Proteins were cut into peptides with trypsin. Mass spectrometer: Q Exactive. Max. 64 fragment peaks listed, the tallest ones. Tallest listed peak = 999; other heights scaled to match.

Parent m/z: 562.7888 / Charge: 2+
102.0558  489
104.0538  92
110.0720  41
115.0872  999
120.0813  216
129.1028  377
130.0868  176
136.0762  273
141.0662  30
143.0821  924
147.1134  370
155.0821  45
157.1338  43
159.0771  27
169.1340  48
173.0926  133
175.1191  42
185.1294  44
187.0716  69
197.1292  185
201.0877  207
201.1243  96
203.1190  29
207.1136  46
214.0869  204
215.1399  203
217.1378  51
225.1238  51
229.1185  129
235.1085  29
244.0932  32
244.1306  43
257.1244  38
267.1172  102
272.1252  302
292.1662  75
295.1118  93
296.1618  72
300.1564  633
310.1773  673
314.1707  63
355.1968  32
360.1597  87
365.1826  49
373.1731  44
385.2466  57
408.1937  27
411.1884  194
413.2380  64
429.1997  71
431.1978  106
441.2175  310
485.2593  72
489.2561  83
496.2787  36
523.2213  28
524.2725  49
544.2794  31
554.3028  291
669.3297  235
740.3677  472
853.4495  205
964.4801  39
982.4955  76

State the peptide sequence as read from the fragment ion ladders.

Precursor m/z = 562.7888, charge = 2+, neutral mass = 1123.563 Da.

The y-ion series, read from the C-terminus, with a start of 19.018 (water plus a proton):
y1 147.1134: +128.0956 = K
y2 310.1773: +163.0639 = Y
y3 441.2175: +131.0402 = M
y4 554.3028: +113.0853 = L/I
y5 669.3297: +115.0269 = D
y6 740.3677: +71.0380 = A
y7 853.4495: +113.0818 = L/I
y8 982.4955: +129.0460 = E
Last y -> MH+ (whole peptide): 142.07 = possibly A + A

Take a proton (1.007) as the start and read the b series from the N-terminus:
b2 143.0821: +142.0748 = possibly A + A
b3 272.1252: +129.0431 = E

Combined: [142.0748 Da]ELADLMYK. These steps give only the mass of each gap. Each L may be isoleucine.

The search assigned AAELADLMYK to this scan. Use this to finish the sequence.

AA accounts for the 142.0748 gap (calc. 142.074).
Total: 1123.558 Da calculated, 1123.563 Da from the precursor.

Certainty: 0.99
Fragment ions: 102.0558 -> imm(E), 104.0538 -> imm(M), 115.0872 -> a2, 129.1028 -> y1-18, 130.0868 -> y1-17, 136.0762 -> imm(Y), 143.0821 -> b2, 147.1134 -> y1, 157.1338 -> internal-LA-28, 159.0771 -> internal-AD-28, 173.0926 -> internal-AE-28, 185.1294 -> internal-LA, 187.0716 -> internal-AD, 201.0877 -> internal-AE, 201.1243 -> internal-DL-28, 229.1185 -> internal-DL, 244.1306 -> a3, 267.1172 -> internal-MY-28, 272.1252 -> b3, 292.1662 -> y2-18, 295.1118 -> internal-MY, 296.1618 -> internal-AEL-18, 300.1564 -> internal-LAD, 310.1773 -> y2, 314.1707 -> internal-AEL, 360.1597 -> internal-DLM, 408.1937 -> internal-LMY, 413.2380 -> internal-LADL, 429.1997 -> internal-ELAD, 431.1978 -> internal-ADLM, 441.2175 -> y3, 523.2213 -> internal-DLMY, 554.3028 -> y4, 669.3297 -> y5, 740.3677 -> y6, 853.4495 -> y7, 964.4801 -> y8-18, 982.4955 -> y8